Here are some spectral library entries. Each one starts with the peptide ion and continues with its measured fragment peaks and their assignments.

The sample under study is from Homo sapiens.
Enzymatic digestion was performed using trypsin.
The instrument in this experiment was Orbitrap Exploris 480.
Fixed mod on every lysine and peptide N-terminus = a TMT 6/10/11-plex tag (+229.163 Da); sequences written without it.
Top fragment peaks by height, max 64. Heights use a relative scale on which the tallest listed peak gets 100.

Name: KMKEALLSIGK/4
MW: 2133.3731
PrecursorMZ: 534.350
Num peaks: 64
120.080 2
155.123 2
173.127 6
173.148 3
175.154 2
230.168 29 tag ion
248.178 3
251.245 100
253.240 94
257.253 90
280.217 2
311.233 3
313.240 3
325.139 2
376.272 9 y1
401.923 3
416.269 2 y2-17
425.603 2
433.293 47 y2
474.296 5
524.663 2
545.843 4
546.378 11 y3
559.840 3
560.341 5
587.418 2 b1
602.384 4
616.882 2
633.407 26 y4
637.900 3
659.747 2
694.440 3
746.491 8 y5
1020.636 4
1022.645 4
1047.628 2
1047.649 9
1047.719 3 a3
1049.643 2
1050.646 7
1067.538 8
1075.713 2 b3
1093.681 6
1120.665 10
1176.759 25 a4
1204.746 90 b4
1231.755 3
1233.755 12
1247.797 36 a5
1275.794 75 b5
1317.839 3
1344.880 2
1346.824 5
1360.882 50 a6
1388.874 56 b6
1431.864 3
1473.969 11 a7
1501.960 19 b7
1560.984 3
1570.986 5 b8-18
1588.989 10 b8
1821.099 5
1824.122 7
1978.249 13
Confidence: 0.99

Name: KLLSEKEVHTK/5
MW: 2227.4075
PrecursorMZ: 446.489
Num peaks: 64
120.081 1
136.076 1
149.045 2
173.149 3
186.153 2
230.170 23 tag ion
237.135 1
239.114 1
248.181 3
253.242 100
311.238 1
313.243 3
330.270 1
342.017 2
359.028 2
360.029 7
376.276 12 y1
393.303 2
432.312 2
433.304 2
459.310 2 y2-18
477.323 20 y2
487.307 5
505.662 2
545.396 1
559.432 4 a1
587.427 4 b1
596.372 9 y3-18
614.381 7 y3
658.482 1
672.516 4 a2
700.512 6 b2
703.381 2 int. SEKE
813.596 5 b3
874.554 1
882.617 3 b4-18
900.627 5 b4
1001.676 3 a5
1029.669 8 b5
1046.700 5
1117.657 1
1157.771 1
1177.745 2
1203.813 1
1204.816 1
1205.743 2
1231.813 7
1258.815 1
1286.808 1
1332.857 14
1358.931 12 a6
1360.860 14
1386.927 18 b6
1389.859 2
1431.930 7
1459.927 4
1487.974 38 a7
1515.969 41 b7
1569.003 2
1587.042 14 a8
1615.038 8 b8
1901.156 2
2054.281 5
2210.396 6
Confidence: 0.99

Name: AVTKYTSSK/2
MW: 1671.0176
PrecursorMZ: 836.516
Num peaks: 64
132.130 2
156.112 2
173.148 3
175.154 3
186.151 3
188.158 3
227.184 2
230.168 44 tag ion
244.211 47
253.240 100
257.252 100
261.248 15
273.209 6 a1
301.204 12 b1
309.240 3
311.235 2
313.240 2
315.248 2
372.277 4 a2
376.272 4 y1
400.271 8 b2
431.151 4
463.302 4 y2
501.318 4 b3
518.345 2
550.333 5 y3
576.123 2
592.147 2
593.149 5
612.155 2
651.382 6 y4
679.236 2
702.451 2
814.438 7 y5
820.325 9
830.578 6 a4
858.572 9 b4
867.518 2
993.644 4 a5
1015.581 2
1021.634 6 b5
1078.661 2
1116.621 3
1118.627 2
1122.685 3 b6
1153.230 4
1171.696 4 y6
1181.713 2 a7
1187.284 10
1209.709 2 b7
1216.692 2
1272.745 7 y7
1286.729 2
1314.758 5
1362.774 2
1371.813 3 y8
1442.851 4
1470.859 2
1473.874 2
1496.881 2
1498.868 2
1514.887 12
1516.891 36
1672.007 33 prec
Confidence: 0.99

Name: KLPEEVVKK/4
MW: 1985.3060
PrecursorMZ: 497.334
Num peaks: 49
155.126 1
173.149 2
186.153 2
227.102 1
230.170 13 tag ion
247.196 1
253.241 100
311.238 2
356.145 1 int. PEE
376.276 3 y1
432.312 4
455.212 1 int. PEEV
517.399 1
545.396 2
559.432 8 a1
578.417 3
587.428 9 b1
672.515 7 a2
677.486 2
700.513 4 b2
733.534 1 y2
776.551 1
832.599 2 y3
898.611 2 a4
905.595 1
926.605 3 b4
931.667 2 y4
1027.649 3 a5
1055.648 6 b5
1060.711 2 y5
1126.722 1 a6
1131.689 5
1136.654 2
1154.711 4 b6
1189.757 2 y6
1253.785 1 b7
1286.815 7 y7
1287.801 1
1399.886 2 y8
1520.965 3
1523.959 2
1602.033 2
1659.062 2
1676.080 12
1678.079 3
1757.137 2
1813.173 1
1831.192 20
1986.308 9 prec
Confidence: 0.99